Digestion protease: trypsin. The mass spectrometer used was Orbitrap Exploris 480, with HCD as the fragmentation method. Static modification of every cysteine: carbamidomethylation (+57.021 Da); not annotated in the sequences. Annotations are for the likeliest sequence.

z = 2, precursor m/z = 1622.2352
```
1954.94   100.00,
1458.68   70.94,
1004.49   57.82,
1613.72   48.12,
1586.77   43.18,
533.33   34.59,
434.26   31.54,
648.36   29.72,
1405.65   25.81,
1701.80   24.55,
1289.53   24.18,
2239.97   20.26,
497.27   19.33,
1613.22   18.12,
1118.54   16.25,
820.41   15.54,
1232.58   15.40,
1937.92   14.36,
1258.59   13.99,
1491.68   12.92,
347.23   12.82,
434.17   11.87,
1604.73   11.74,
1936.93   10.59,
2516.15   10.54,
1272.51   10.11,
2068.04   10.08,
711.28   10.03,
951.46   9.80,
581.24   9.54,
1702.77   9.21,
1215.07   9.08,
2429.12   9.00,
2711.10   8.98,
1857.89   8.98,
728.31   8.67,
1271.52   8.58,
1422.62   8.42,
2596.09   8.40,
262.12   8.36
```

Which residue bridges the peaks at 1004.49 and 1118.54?
Gap 114.05: asparagine (N), residue mass 114.04.

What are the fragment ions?
262.12 [b2+] | 347.23 [y3+] | 434.17 [b4+] | 434.26 [y4+] | 497.27 [int PGVDK] | 533.33 [y5+] | 581.24 [b5+] | 648.36 [y6+] | 711.28 [b6-NH3+] | 728.31 [b6+] | 820.41 [y8+] | 1004.49 [y10+] | 1118.54 [y11+] | 1215.07 [y24++] | 1232.58 [y12+] | 1258.59 [y25++] | 1271.52 [b12-H2O+] | 1272.51 [b12-NH3+] | 1289.53 [b12+] | 1405.65 [y27++] | 1458.68 [y14+] | 1491.68 [y29++] | 1586.77 [y15+] | 1613.22 [precursor-H2O++] | 1613.72 [precursor-NH3++] | 1701.80 [y16+] | 1857.89 [y18+] | 1936.93 [y19-H2O+] | 1937.92 [y19-NH3+] | 1954.94 [y19+] | 2068.04 [y20+] | 2239.97 [b21+] | 2429.12 [y24+] | 2516.15 [y25+]

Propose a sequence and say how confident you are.
NFGDFFSGGSCLPGVDKPENNPSGDDVSSLK (0.99)